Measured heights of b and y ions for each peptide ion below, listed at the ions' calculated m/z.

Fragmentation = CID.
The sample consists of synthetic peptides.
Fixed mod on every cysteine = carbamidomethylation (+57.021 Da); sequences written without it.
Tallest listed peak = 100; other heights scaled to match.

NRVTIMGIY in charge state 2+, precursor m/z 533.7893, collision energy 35
(182.081 31) y1
(236.137 1) b4^2+
(271.151 5) b2
(295.165 11) y2
(352.187 15) y3
(358.200 1) b6^2+
(370.220 6) b3
(386.710 12) b7^2+
(443.252 100) b8^2+
(471.267 9) b4
(476.768 4) y8^2+
(483.227 40) y4
(584.352 36) b5
(596.311 9) y5
(697.359 3) y6
(715.392 38) b6
(772.413 39) b7
(796.427 6) y7
(885.497 72) b8
(952.528 1) y8

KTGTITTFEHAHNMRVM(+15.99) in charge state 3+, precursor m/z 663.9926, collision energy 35
(194.613 1) b4^2+
(211.115 1) y3^2+
(230.150 1) b2
(251.155 1) b5^2+
(265.122 1) y2
(287.171 1) b3
(352.203 1) b7^2+
(388.219 1) b4
(402.186 7) y6^2+
(421.223 3) y3
(437.705 3) y7^2+
(501.303 3) b5
(506.234 12) y8^2+
(552.263 5) y4
(558.788 6) b10^2+
(570.755 7) y9^2+
(594.306 9) b11^2+
(602.351 11) b6
(644.290 10) y10^2+
(666.306 1) y5
(694.814 2) y11^2+
(703.398 2) b7
(719.857 3) b13^2+
(745.337 17) y12^2+
(785.378 3) b14^2+
(801.879 7) y13^2+
(803.365 18) y6
(850.467 4) b8
(852.403 5) y14^2+
(863.428 3) b15^2+
(874.402 7) y7
(880.914 46) y15^2+
(912.962 14) b16^2+
(931.438 100) y16^2+
(979.509 6) b9
(1011.461 2) y8
(1116.568 2) b10
(1140.504 1) y9
(1187.605 1) b11
(1287.572 1) y10
(1388.620 1) y11
(1489.667 1) y12

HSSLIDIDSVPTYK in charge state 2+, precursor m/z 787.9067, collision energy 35
(225.098 4) b2
(310.176 8) y2
(312.130 3) b3
(383.708 1) b7^2+
(405.206 1) y7^2+
(411.224 4) y3
(425.214 10) b4
(441.222 1) b8^2+
(461.748 1) y8^2+
(484.738 1) b9^2+
(508.277 100) y4
(534.272 1) b10^2+
(538.298 21) b5
(575.803 1) y10^2+
(607.345 6) y5
(632.345 1) y11^2+
(633.322 1) b12^2+
(653.325 28) b6
(675.861 1) y12^2+
(694.377 42) y6
(714.854 1) b13^2+
(719.377 1) y13^2+
(766.409 15) b7
(809.404 25) y7
(881.436 28) b8
(922.488 41) y8
(968.468 6) b9
(1037.515 59) y9
(1067.537 60) b10
(1150.599 34) y10
(1164.589 2) b11
(1263.683 16) y11
(1265.637 6) b12
(1350.715 50) y12
(1428.701 5) b13
(1437.747 20) y13

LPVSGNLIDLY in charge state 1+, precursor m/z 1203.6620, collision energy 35
(397.245 2) b4
(410.192 3) y3
(454.266 2) b5
(523.276 6) y4
(568.309 29) b6
(636.360 12) y5
(681.393 40) b7
(750.403 5) y6
(794.477 34) b8
(807.425 3) y7
(894.457 9) y8
(909.504 100) b9
(993.525 5) y9
(1022.588 85) b10
(1090.578 9) y10

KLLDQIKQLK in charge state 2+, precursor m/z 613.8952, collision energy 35
(242.186 11) b2
(260.197 28) y2
(299.682 1) b5^2+
(315.221 3) y5^2+
(355.270 15) b3
(356.224 5) b6^2+
(379.250 1) y6^2+
(388.255 3) y3
(470.297 22) b4
(484.300 27) b8^2+
(493.306 5) y8^2+
(516.350 2) y4
(540.842 64) b9^2+
(549.848 100) y9^2+
(598.356 18) b5
(629.434 1) y5
(711.440 2) b6
(757.493 2) y6
(839.535 9) b7
(872.520 1) y7
(967.594 36) b8
(985.604 2) y8
(1080.678 62) b9
(1098.688 16) y9

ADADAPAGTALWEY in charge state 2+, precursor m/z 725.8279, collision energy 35
(258.108 13) b3
(311.124 22) y2
(373.135 41) b4
(444.173 78) b5
(497.203 47) y3
(541.225 14) b6
(610.287 32) y4
(612.262 100) b7
(669.284 38) b8
(681.324 71) y5
(770.332 2) b9
(782.372 9) y6
(839.393 7) y7
(841.369 8) b10
(954.453 22) b11
(1007.483 75) y9
(1078.520 19) y10
(1140.532 20) b12
(1193.547 2) y11
(1264.584 4) y12
(1269.575 8) b13

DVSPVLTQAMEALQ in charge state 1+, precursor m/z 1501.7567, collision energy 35
(460.240 1) y4
(498.256 1) b5
(591.281 1) y5
(611.340 1) b6
(662.318 1) y6
(712.388 1) b7
(790.376 2) y7
(840.446 4) b8
(891.424 3) y8
(911.483 7) b9
(1004.508 3) y9
(1042.524 9) b10
(1103.577 1) y10
(1171.566 18) b11
(1200.629 8) y11
(1242.604 49) b12
(1287.661 8) y12
(1355.688 100) b13
(1386.730 1) y13

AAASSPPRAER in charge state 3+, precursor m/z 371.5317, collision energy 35
(143.081 14) b2
(175.119 9) y1
(214.119 5) b3
(266.154 1) y4^2+
(301.151 2) b4
(314.680 3) y5^2+
(363.206 35) y6^2+
(406.722 9) y7^2+
(450.238 21) y8^2+
(469.738 9) b10^2+
(485.235 1) b6
(485.757 100) y9^2+
(531.300 1) y4
(582.288 1) b7
(628.353 1) y5
(812.437 1) y7

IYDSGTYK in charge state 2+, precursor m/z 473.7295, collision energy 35
(147.113 1) y1
(277.155 24) b2
(278.142 2) y5^2+
(310.176 1) y2
(392.182 5) b3
(411.224 1) y3
(417.187 1) y7^2+
(468.245 1) y4
(479.214 1) b4
(536.235 1) b5
(555.277 8) y5
(637.283 1) b6
(670.304 100) y6
(800.346 1) b7
(833.368 21) y7

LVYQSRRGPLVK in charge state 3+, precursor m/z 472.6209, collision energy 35
(147.113 3) y1
(180.136 1) y3^2+
(213.160 18) b2
(246.181 1) y2
(257.173 1) y5^2+
(335.224 1) y6^2+
(359.265 1) y3
(374.211 1) b6^2+
(376.223 1) b3
(413.275 1) y7^2+
(452.262 3) b7^2+
(456.318 4) y4
(480.772 1) b8^2+
(504.282 1) b4
(513.340 1) y5
(520.820 4) y9^2+
(529.299 2) b9^2+
(585.841 14) b10^2+
(591.314 1) b5
(602.352 100) y10^2+
(635.375 53) b11^2+
(651.886 19) y11^2+
(669.441 2) y6
(747.415 1) b6
(825.542 1) y7
(903.516 1) b7
(912.574 1) y8
(960.537 1) b8
(1040.632 1) y9
(1057.590 1) b9
(1170.674 1) b10